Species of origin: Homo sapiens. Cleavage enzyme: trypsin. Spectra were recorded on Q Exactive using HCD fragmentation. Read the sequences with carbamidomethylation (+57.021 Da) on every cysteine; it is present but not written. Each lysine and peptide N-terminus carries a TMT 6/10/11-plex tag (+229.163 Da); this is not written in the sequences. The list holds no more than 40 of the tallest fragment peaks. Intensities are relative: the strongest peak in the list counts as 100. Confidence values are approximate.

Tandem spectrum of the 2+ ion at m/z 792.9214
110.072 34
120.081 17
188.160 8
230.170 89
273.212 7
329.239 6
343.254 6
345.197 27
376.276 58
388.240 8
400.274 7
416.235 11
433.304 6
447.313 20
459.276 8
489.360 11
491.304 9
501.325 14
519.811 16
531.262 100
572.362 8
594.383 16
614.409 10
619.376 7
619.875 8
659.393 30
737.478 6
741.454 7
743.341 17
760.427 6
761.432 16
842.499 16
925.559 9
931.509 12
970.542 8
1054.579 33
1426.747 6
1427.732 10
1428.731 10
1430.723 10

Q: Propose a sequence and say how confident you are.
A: DADPDTFFAK [almost certain]

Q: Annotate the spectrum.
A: y1 376.28; y2 447.31; y3 594.38; y4 741.45; y5 842.50; y7 1054.58; b1 345.20; b2 416.24; b3 531.26; b5 743.34; a2 388.24; F immonium 120.08; cleaved tag 230.17